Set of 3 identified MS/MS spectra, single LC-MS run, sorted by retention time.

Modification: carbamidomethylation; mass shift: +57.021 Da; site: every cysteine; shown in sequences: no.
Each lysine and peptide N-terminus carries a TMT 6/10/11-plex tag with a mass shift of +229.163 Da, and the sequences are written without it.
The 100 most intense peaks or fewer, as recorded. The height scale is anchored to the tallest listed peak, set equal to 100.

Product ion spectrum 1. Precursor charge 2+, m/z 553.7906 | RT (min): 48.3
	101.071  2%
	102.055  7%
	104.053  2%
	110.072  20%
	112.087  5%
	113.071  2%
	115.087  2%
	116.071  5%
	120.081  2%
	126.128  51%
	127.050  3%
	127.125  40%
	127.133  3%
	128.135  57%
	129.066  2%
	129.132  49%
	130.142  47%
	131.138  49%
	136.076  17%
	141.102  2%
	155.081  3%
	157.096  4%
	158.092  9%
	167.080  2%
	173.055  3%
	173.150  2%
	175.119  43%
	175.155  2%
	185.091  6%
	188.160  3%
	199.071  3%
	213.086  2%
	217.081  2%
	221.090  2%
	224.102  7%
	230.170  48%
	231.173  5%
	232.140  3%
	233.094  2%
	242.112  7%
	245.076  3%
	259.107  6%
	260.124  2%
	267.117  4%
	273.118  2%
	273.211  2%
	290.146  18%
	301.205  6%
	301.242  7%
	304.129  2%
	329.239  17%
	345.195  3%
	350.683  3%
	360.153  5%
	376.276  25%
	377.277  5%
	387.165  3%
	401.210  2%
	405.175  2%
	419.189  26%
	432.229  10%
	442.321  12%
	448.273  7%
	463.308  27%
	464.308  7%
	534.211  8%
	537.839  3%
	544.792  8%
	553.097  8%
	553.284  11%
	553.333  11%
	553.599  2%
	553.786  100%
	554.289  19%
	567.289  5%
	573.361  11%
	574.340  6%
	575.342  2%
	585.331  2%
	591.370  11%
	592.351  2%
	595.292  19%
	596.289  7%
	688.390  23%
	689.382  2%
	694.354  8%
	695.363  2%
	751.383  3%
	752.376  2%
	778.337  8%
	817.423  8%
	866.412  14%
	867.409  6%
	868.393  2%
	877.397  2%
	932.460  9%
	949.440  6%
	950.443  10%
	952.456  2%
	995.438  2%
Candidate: VIMN[Deamidated]EDR
Conf.: secure
Modifications: deamidation on N4; Explained intensity: 63%; Source protein: Coagulation factor XIII A chain (F13a1, Q8BH61); Protein's organism: Mus musculus; Observed mass: 1105.567 Da
Identified fragments: 175.119 y1, 290.146 y2, 419.189 y3, 534.211 y4, 778.337 y6, 329.239 b1, 442.321 b2, 573.361 b3, 688.390 b4, 817.423 b5, 932.460 b6, 158.092 y1-17, 273.118 y2-17, 301.242 a1, 553.786 prec^2+, 102.055 immonium E, 104.053 immonium M, 112.087 immonium R-17, 230.170 tag ion, 126.128 tag reporter, 127.125 tag reporter, 127.133 tag reporter, 128.135 tag reporter, 129.132 tag reporter, 130.142 tag reporter, 131.138 tag reporter, 231.173 tag ion M+1, 554.289 prec^2+ M+1

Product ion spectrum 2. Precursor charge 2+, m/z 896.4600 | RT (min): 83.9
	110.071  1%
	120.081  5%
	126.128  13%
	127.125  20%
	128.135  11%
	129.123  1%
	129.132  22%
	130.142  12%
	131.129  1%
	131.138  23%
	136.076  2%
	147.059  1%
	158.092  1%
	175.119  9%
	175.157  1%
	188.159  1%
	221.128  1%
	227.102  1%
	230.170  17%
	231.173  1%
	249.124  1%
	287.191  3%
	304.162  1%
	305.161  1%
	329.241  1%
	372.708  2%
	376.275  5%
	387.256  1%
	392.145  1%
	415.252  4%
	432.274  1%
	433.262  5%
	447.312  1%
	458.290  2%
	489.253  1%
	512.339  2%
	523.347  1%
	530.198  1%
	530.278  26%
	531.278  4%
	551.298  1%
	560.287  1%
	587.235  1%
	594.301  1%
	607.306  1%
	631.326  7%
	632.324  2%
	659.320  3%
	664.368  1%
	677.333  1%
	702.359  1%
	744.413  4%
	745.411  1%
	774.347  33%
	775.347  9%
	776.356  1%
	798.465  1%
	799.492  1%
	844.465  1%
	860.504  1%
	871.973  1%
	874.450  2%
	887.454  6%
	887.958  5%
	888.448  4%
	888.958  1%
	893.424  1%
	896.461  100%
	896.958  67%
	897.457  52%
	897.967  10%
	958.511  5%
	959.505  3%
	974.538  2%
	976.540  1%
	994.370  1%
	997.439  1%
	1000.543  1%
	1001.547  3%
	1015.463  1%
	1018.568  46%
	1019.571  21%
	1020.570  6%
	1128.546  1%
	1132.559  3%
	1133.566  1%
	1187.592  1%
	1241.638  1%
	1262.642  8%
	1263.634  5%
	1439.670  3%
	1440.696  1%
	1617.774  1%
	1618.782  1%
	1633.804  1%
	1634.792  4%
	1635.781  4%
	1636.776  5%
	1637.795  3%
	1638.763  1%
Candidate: GQN[Deamidated]EDPGSLLTQFR
Conf.: secure
Modifications: deamidation on N3; Explained intensity: 83%; Source protein: Amino acid transporter heavy chain SLC3A2 (Slc3a2, P10852); Protein's organism: Mus musculus; Observed mass: 1790.905 Da
Identified fragments: 175.119 y1, 551.298 y4, 664.368 y5, 1018.568 y9, 1262.642 y11, 287.191 b1, 415.252 b2, 530.278 b3, 659.320 b4, 774.347 b5, 1015.463 b8, 1128.546 b9, 1241.638 b10, 1617.774 b13, 158.092 y1-17, 305.161 y2-17, 1000.543 y9-18, 1001.547 y9-17, 997.439 b8-18, 387.256 a2, 631.326 a4, 887.454 prec-18^2+, 896.461 prec^2+, 120.081 immonium F, 230.170 tag ion, 126.128 tag reporter, 127.125 tag reporter, 128.135 tag reporter, 129.132 tag reporter, 130.142 tag reporter, 131.138 tag reporter, 231.173 tag ion M+1, 531.278 b3 M+1, 632.324 a4 M+1, 775.347 b5 M+1, 776.356 b5 M+2, 887.958 prec-18^2+ M+1, 896.958 prec^2+ M+1, 897.457 prec^2+ M+2, 1019.571 y9 M+1, 1020.570 y9 M+2, 1263.634 y11 M+1, 1618.782 b13 M+1

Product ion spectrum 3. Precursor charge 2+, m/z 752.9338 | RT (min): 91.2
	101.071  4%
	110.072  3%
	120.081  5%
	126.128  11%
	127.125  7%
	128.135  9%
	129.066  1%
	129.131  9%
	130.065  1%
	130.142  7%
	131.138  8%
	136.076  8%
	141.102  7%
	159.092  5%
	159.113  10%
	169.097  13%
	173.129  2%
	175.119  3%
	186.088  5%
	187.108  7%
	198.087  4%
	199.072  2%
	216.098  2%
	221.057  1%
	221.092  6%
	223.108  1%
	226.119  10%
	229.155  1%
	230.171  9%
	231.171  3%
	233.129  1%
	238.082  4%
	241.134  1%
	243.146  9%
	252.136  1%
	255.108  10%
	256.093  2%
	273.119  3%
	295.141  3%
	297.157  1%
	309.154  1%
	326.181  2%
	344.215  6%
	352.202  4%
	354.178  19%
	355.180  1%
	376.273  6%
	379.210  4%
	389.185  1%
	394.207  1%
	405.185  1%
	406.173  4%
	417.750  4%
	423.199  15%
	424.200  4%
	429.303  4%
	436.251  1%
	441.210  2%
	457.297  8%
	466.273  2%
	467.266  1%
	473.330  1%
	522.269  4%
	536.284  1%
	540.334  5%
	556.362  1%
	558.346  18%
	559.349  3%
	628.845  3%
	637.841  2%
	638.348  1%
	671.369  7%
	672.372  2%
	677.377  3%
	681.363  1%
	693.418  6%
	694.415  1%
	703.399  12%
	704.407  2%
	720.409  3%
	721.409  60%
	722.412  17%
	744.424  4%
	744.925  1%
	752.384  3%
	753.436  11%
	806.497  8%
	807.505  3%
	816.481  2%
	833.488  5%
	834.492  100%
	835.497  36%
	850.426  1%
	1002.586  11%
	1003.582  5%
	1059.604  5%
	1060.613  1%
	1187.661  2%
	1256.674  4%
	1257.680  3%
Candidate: NITYLPAGQSVL
Conf.: secure
Modifications: only the fixed ones; Explained intensity: 77%; Source protein: Prohibitin 1 (Phb1, P67778); Protein's organism: Mus musculus; Observed mass: 1503.853 Da
Identified fragments: 231.171 y2, 671.369 y7, 344.215 b1, 457.297 b2, 558.346 b3, 721.409 b4, 834.492 b5, 1002.586 b7, 1059.604 b8, 1187.661 b9, 540.334 b3-18, 703.399 b4-18, 816.481 b5-18, 1256.674 b10-18, 429.303 a2, 693.418 a4, 806.497 a5, 744.424 prec-17^2+, 129.066 int. AG, 141.102 int. PA-28, 159.113 int. SV-28, 169.097 int. PA, 186.088 int. GQ, 187.108 int. SV, 198.087 int. QS-18, 216.098 int. QS, 226.119 int. PAG, 255.108 int. GQS-18, 273.119 int. GQS, 354.178 int. PAGQ, 441.210 int. PAGQS, 101.071 immonium Q, 136.076 immonium Y, 230.171 tag ion, 126.128 tag reporter, 127.125 tag reporter, 128.135 tag reporter, 129.131 tag reporter, 130.142 tag reporter, 131.138 tag reporter, 355.180 int. PAGQ M+1, 559.349 b3 M+1, 672.372 y7 M+1, 694.415 a4 M+1, 704.407 b4-18 M+1, 722.412 b4 M+1, 744.925 prec-17^2+ M+1, 807.505 a5 M+1, 835.497 b5 M+1, 1003.582 b7 M+1, 1060.613 b8 M+1, 1257.680 b10-18 M+1

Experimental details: Species sampled: Mus musculus. FACS-sorted Lin- Sca1- Kit+ cells; RIPA lysis, methanol-chloroform precipitation, TCEP/iodoacetamide, trypsin; TMT 6-plex labelling, offline C18 reversed-phase fractionation into 10 pools; nanoLC C18, Q Exactive Plus, top-20 DDA HCD. Recorded for this sample: material: bone marrow myeloid progenitor cells (Lineage- Sca1- Kit+); genotypes mixed: control (Elp3 floxed) and Elp3-deficient (Elp3 floxed vav-iCre), 3 each. The proteins were cleaved with trypsin.